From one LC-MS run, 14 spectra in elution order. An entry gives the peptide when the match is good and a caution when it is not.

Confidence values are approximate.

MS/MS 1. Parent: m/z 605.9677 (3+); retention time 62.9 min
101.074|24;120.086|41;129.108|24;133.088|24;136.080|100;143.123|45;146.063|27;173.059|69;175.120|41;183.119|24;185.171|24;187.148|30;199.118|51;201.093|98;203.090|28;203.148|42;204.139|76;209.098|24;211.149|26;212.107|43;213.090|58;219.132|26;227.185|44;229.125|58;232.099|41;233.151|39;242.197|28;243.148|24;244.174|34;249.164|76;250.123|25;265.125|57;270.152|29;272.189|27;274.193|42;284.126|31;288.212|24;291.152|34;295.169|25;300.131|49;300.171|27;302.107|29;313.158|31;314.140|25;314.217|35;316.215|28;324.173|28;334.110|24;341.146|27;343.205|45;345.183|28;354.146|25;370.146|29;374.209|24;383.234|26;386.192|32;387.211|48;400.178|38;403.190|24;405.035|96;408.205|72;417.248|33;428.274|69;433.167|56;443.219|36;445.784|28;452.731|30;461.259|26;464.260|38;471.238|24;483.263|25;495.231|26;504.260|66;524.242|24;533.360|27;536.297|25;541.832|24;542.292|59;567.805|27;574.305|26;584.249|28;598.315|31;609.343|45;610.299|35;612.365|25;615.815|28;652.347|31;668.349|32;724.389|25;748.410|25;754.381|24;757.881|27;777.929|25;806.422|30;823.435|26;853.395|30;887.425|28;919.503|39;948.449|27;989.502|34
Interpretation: GDEAFSGSYVTVHYVGK [less likely, 35%]
Identified fragments: y2 = 204.139, y14²⁺ = 757.881, b2 = 173.059, b3 = 302.107, y10-H2O²⁺ = 567.805

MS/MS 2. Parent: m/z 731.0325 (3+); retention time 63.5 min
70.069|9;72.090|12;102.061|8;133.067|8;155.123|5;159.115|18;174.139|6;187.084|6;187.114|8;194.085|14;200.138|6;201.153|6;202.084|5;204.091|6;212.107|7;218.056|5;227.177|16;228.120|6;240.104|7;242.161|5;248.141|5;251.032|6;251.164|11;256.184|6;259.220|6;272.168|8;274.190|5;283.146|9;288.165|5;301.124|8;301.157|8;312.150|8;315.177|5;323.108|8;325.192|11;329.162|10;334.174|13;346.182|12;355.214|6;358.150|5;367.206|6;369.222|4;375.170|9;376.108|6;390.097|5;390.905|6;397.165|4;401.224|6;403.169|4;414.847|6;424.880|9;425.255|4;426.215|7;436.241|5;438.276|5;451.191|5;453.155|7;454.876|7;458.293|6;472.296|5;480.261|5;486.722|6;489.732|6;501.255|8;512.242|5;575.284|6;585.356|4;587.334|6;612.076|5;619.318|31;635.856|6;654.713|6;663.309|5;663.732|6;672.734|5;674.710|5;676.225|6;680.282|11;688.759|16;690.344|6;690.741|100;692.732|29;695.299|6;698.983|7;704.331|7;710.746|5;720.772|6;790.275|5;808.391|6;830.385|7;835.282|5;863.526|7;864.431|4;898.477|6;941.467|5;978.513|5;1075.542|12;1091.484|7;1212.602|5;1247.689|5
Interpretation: no peptide assigned

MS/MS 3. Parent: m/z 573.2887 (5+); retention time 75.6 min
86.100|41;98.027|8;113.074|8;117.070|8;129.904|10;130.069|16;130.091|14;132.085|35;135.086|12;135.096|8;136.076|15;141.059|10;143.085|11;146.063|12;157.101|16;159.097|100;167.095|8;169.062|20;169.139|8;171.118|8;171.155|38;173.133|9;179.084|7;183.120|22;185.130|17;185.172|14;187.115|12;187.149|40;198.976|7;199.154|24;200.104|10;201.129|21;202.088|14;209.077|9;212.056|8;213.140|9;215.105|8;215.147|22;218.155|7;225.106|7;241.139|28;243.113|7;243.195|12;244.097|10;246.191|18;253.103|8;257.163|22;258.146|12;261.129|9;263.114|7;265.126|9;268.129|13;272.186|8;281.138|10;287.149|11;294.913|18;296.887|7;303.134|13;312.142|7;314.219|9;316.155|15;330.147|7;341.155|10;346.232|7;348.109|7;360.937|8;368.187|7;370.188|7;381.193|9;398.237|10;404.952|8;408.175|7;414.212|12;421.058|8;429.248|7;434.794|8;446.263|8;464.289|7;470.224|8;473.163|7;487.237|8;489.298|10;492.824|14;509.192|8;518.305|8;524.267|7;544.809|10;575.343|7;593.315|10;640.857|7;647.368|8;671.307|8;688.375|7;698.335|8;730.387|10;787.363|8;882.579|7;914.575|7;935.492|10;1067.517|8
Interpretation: not identified

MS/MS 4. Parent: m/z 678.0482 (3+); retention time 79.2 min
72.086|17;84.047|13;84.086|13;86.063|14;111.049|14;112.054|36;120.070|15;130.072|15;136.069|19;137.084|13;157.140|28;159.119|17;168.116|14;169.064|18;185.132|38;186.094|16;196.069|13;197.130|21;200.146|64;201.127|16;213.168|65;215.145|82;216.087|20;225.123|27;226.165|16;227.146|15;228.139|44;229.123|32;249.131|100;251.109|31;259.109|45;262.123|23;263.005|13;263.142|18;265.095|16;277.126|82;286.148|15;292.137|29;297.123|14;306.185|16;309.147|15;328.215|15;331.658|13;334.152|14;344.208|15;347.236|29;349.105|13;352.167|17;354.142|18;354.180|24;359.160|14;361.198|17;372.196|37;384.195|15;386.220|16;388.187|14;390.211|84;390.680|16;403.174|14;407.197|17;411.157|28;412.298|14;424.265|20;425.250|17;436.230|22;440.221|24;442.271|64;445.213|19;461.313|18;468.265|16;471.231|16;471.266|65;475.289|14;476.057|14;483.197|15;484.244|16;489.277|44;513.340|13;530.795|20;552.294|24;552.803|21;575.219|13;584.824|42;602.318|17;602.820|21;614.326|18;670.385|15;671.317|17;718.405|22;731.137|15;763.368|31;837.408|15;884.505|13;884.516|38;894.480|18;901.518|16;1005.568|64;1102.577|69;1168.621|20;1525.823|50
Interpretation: EFLVQVITPGVTNEKETK [highly likely, 85%]
Error: +16.7 ppm
Identified fragments: y9 = 1005.568, y10 = 1102.577, y11²⁺ = 602.318, b2 = 277.126, b3 = 390.211, b4 = 489.277, y14-H2O = 1525.823, b2-H2O = 259.109, b3-H2O = 372.196, b4-H2O = 471.266, b16-NH3²⁺ = 884.505, a2 = 249.131, internal QVIT = 442.271, E-H2O immonium = 84.047, y11²⁺+i = 602.820

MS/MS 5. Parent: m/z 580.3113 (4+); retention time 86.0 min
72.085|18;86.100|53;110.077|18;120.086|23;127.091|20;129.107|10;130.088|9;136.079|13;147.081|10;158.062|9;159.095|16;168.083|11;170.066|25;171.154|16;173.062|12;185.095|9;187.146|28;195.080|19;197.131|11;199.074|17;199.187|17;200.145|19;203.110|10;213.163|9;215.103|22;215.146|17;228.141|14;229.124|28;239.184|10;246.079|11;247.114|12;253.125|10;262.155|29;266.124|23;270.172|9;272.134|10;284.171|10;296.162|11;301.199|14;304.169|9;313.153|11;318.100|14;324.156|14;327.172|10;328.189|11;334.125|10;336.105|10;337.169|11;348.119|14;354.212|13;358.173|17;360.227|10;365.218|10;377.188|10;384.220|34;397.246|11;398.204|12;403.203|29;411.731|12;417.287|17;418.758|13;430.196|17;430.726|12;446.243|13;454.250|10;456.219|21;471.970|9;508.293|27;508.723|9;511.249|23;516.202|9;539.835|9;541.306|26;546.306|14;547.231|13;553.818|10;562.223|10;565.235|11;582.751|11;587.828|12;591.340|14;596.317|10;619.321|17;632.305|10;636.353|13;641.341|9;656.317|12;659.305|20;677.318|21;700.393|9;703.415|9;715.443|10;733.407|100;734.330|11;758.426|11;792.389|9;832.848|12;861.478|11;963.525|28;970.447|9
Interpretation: none found

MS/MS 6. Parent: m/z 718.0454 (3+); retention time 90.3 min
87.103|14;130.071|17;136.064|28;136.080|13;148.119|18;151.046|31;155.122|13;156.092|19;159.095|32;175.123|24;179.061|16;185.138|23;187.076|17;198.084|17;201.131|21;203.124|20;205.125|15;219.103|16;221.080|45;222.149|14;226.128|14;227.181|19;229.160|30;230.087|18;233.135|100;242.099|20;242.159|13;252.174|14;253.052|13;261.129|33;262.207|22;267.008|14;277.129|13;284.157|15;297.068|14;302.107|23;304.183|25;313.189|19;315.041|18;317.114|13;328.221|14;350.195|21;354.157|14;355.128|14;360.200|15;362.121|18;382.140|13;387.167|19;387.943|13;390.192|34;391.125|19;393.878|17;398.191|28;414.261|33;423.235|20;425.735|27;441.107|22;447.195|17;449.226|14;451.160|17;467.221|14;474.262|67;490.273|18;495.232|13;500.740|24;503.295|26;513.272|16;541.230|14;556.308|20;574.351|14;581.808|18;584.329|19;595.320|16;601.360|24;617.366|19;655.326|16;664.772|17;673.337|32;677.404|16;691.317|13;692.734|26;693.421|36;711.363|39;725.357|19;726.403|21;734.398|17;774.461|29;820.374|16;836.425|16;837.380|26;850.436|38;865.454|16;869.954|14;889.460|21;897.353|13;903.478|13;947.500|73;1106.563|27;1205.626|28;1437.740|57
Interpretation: ANDLVVLHDEVPGISDM(+15.99)LAK [about even, 45%]
Identified fragments: y8 = 850.436, y8²⁺ = 425.735, y9 = 947.500, y9²⁺ = 474.262, y16²⁺ = 869.954, b5 = 513.272, b10 = 1106.563, b11 = 1205.626, y2-NH3 = 201.131, b6-NH3 = 595.320, b8-NH3²⁺ = 423.235

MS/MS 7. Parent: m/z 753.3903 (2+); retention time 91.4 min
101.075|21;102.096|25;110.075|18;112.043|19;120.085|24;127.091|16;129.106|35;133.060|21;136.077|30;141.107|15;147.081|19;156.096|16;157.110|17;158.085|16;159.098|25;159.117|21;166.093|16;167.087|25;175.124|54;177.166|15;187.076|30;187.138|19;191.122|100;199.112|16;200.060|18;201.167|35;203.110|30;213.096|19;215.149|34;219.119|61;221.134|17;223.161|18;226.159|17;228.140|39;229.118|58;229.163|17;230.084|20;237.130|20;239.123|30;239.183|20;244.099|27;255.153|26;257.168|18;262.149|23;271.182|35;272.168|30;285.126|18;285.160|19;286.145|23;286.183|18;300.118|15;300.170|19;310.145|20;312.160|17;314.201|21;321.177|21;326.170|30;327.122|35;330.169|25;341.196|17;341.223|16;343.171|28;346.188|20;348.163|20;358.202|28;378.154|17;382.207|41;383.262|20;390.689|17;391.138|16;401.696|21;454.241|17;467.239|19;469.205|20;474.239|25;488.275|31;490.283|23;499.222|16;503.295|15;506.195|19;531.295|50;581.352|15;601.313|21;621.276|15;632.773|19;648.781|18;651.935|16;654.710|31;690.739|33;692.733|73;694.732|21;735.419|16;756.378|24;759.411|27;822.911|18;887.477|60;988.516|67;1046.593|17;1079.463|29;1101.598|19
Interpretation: FAEGLTGALDNLER [highly likely, 95%]
Error: +9.2 ppm
Identified fragments: y1 = 175.124, y4 = 531.295, y6 = 759.411, y8 = 887.477, y9 = 988.516, y10 = 1101.598, b2 = 219.119, b3 = 348.163, y1-H2O = 157.110, y2-H2O = 286.145, b6-H2O = 601.313, a1 = 120.085, a2 = 191.122, internal GLT = 272.168, internal LDN = 343.171

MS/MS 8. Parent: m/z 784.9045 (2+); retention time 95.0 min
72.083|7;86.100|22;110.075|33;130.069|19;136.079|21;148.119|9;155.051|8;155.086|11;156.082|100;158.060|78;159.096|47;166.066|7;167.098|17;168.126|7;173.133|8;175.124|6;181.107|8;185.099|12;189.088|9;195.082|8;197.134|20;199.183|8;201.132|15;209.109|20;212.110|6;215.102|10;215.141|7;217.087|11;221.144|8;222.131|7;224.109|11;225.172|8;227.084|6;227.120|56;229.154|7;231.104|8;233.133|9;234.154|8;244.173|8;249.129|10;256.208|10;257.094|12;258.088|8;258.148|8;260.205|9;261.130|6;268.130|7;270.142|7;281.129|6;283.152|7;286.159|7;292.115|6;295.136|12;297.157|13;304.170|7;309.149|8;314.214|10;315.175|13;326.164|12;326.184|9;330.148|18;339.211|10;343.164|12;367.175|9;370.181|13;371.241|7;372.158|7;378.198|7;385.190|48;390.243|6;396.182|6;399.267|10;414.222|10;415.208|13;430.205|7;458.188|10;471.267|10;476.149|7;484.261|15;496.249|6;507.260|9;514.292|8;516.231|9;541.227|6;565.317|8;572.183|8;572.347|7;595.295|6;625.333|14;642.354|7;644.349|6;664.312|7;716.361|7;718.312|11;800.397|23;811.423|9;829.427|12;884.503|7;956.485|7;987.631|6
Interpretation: no peptide assigned

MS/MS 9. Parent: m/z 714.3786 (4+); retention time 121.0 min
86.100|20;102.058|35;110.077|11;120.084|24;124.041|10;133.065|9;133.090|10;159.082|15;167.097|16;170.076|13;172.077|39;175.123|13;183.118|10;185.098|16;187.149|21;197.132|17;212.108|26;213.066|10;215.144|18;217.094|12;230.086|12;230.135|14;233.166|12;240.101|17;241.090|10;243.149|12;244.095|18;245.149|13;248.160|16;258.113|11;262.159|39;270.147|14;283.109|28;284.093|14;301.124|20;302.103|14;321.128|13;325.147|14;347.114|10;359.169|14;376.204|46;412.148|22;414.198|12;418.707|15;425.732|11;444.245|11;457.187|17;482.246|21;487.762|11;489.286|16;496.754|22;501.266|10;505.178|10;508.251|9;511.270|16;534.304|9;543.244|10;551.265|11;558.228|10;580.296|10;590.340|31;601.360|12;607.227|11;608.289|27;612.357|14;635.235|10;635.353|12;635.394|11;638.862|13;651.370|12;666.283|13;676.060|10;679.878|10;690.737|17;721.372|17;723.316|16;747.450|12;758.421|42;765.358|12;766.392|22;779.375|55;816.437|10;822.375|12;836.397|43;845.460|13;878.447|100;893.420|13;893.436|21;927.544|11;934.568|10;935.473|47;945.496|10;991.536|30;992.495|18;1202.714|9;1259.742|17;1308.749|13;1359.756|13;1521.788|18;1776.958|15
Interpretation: no confident match

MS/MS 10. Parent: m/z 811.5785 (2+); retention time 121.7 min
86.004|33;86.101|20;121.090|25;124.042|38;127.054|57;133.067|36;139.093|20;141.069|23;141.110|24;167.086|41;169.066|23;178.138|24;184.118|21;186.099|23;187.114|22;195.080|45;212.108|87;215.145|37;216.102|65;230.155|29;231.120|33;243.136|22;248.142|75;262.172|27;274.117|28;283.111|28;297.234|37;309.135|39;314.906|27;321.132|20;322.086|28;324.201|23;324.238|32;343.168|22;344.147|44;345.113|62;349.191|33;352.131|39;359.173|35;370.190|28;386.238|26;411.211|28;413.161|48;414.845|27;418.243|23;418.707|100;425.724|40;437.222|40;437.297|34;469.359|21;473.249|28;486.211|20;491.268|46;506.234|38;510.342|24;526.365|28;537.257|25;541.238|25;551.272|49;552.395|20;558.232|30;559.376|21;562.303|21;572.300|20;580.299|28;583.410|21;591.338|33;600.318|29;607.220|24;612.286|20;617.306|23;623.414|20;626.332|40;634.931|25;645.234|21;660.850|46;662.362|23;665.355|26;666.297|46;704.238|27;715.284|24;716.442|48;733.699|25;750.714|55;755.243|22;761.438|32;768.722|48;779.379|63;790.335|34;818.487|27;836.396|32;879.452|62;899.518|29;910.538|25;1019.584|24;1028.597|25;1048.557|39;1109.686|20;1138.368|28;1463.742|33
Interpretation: not identified

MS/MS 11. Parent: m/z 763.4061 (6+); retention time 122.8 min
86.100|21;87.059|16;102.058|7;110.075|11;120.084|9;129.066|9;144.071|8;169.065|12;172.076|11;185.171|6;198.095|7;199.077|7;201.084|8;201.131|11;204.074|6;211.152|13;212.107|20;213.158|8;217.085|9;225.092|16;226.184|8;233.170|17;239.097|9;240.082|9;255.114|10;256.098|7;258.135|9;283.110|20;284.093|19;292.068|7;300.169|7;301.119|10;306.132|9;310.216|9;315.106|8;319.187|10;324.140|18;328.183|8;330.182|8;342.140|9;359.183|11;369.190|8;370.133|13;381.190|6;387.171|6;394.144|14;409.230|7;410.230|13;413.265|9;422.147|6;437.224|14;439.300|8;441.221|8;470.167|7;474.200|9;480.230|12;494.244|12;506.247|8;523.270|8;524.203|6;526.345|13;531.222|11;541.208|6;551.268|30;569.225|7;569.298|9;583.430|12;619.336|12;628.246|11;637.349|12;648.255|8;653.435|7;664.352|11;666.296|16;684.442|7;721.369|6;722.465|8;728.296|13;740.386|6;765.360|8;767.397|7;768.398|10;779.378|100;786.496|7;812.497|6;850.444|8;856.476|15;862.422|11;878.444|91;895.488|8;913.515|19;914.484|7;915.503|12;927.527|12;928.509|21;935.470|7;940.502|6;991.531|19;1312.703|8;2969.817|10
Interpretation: no peptide assigned

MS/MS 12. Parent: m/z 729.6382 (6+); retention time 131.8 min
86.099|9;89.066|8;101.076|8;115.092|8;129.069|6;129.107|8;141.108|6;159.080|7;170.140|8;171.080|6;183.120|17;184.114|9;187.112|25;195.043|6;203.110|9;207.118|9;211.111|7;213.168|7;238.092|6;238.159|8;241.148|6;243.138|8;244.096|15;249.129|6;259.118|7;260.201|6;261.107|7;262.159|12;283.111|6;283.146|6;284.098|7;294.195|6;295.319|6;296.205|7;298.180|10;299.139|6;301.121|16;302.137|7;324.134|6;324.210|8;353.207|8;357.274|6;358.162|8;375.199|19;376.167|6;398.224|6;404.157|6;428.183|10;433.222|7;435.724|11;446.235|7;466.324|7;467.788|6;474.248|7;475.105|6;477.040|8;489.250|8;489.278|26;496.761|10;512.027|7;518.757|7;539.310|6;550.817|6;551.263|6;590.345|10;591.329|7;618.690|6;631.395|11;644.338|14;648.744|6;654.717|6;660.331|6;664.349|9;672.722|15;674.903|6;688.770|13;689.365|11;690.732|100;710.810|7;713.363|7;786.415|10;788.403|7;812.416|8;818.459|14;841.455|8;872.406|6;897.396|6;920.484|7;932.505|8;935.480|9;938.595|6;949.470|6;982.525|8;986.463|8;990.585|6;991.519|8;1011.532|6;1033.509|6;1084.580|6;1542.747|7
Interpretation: none found

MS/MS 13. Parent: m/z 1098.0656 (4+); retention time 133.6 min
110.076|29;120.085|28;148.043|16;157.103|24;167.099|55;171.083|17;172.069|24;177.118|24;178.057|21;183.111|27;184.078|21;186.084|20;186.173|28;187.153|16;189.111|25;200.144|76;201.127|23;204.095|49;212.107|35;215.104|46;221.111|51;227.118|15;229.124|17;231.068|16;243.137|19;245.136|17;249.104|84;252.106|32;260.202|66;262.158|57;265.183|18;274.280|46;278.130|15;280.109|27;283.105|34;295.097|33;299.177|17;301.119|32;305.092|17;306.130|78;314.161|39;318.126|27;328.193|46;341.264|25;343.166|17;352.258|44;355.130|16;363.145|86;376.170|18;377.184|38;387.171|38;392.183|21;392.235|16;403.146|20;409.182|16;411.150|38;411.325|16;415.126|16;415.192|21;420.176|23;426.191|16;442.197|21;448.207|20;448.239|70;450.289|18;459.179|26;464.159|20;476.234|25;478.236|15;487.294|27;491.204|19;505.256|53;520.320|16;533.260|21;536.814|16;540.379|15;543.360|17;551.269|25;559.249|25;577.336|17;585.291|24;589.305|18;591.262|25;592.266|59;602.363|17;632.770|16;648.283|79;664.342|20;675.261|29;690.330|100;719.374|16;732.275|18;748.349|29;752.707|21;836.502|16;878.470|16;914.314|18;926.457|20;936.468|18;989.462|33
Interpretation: none found

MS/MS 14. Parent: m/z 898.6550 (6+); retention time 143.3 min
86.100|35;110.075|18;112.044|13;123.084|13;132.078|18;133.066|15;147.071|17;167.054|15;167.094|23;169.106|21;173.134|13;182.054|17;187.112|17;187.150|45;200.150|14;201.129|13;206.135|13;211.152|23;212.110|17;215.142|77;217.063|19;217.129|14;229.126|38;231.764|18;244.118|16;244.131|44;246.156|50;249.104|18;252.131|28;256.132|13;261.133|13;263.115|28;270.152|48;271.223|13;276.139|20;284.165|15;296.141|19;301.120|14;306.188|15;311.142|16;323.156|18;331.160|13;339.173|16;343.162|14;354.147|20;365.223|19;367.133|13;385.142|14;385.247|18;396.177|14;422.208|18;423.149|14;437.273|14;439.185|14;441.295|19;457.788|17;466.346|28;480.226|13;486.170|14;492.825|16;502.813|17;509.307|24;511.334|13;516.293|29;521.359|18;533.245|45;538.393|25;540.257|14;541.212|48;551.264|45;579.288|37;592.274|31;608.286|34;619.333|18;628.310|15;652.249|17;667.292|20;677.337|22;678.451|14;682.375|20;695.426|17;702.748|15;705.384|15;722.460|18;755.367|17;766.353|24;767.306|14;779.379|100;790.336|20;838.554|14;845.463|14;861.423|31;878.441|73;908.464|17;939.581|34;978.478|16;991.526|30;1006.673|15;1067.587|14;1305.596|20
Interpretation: not identified

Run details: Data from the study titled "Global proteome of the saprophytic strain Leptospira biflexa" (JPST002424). Leptospira biflexa cell proteins separated by SDS-PAGE; lanes cut into sections, in-gel digested, analysed by LC-MS/MS on a Q Exactive. Conditions of this sample: organism: Leptospira biflexa; strain: serovar Patoc strain Patoc 1 (Paris); fraction: gel section 9. The protease used was trypsin. MS instrument: Q Exactive.